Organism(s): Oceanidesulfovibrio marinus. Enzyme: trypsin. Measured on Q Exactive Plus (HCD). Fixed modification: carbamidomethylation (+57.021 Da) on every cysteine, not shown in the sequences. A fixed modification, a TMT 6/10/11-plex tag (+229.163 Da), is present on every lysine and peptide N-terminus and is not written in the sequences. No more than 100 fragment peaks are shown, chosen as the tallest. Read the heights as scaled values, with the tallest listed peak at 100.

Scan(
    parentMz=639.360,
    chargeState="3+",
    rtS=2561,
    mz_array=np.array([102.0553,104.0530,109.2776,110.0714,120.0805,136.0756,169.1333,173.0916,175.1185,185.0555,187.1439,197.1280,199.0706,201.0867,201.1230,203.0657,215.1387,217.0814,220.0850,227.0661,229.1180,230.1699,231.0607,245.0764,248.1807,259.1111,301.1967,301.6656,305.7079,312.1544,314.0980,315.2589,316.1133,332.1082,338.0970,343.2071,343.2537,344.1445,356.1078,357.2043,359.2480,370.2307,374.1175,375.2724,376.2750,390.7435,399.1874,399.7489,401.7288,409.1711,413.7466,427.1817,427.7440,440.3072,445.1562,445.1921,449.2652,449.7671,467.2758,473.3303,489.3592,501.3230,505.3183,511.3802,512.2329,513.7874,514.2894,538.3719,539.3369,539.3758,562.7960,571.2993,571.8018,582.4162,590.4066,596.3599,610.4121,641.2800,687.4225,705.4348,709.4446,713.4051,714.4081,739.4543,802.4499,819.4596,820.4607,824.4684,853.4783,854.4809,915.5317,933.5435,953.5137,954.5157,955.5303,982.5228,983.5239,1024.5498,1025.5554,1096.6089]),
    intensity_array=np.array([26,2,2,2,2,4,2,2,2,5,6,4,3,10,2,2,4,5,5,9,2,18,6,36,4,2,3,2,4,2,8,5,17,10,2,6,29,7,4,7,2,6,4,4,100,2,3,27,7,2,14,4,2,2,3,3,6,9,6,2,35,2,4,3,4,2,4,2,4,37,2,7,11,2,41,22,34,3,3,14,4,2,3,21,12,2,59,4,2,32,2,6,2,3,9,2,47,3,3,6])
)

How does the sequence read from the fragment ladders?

Precursor record: m/z 639.360 | charge 3+ | neutral mass 1915.058 Da.

y series from the C-terminal end, starting value H2O + H+ (19.018):
y1 376.2750: +357.2572 = K(+229.16)
y2 489.3592: +113.0842 = L/I
y3 590.4066: +101.0474 = T
y4 705.4348: +115.0282 = D
y5 820.4607: +115.0259 = a mass that would fit D
y6 933.5435: +113.0828 = L/I
Taking the last y ion from MH+ leaves 982.52 = unidentified residues

With a proton (1.007) as the starting point, the b ladder from the N-terminus reads:
b1 343.2537: +342.2464 = L/I with the terminal +229.16
b2 440.3072: +97.0535 = P
b3 539.3758: +99.0686 = V
b4 610.4121: +71.0363 = A
b5 739.4543: +129.0422 = E
b6 854.4809: +115.0266 = D
b7 983.5239: +129.0430 = E
b8 1096.6089: +113.0850 = L/I

These singly charged ions give only part of the sequence: LPVAEDEL[gap 115.0259]DTLK. Leu and Ile weigh the same, so both are written L.

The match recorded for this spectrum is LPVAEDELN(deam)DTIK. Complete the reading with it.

The gap of 115.0259 is N(deam), calculated 115.027.
Its calculated mass is 1915.056 Da, and the precursor gives 1915.058.

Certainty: confident
Peaks accounted for: imm(E) at 102.0553, internal PV-CO at 169.1333, internal AE-CO at 173.0916, internal TI-CO at 187.1439, internal PV at 197.1280, internal DT-H2O at 199.0706, internal AE at 201.0867, internal LN(deam)-CO at 201.1230, internal N(deam)D-CO at 203.0657, internal TI at 215.1387, internal DT at 217.0814, internal ED-H2O at 227.0661, internal LN(deam) at 229.1180, cleaved tag at 230.1699, internal N(deam)D at 231.0607, internal ED at 245.0764, internal N(deam)DT-H2O at 314.0980, a1 at 315.2589, internal AED at 316.1133, internal N(deam)DT at 332.1082, b1 at 343.2537, internal LN(deam)D at 344.1445, internal EDE-H2O at 356.1078, y1-NH3 at 359.2480, internal EDE at 374.1175, y1 at 376.2750, y5-H2O++ at 401.7288, b2 at 440.3072, internal AEDE at 445.1562, internal LN(deam)DT at 445.1921, y6++ at 467.2758, y2 at 489.3592, a3 at 511.3802, internal PVAED at 512.2329, b3 at 539.3758, a4 at 582.4162, y3 at 590.4066, b4 at 610.4121, internal PVAEDE at 641.2800, y4-H2O at 687.4225, y4 at 705.4348, b5 at 739.4543, y5-H2O at 802.4499, y5 at 820.4607, b6 at 854.4809, y6-H2O at 915.5317, y6 at 933.5435, a7 at 955.5303, b7 at 983.5239, b8 at 1096.6089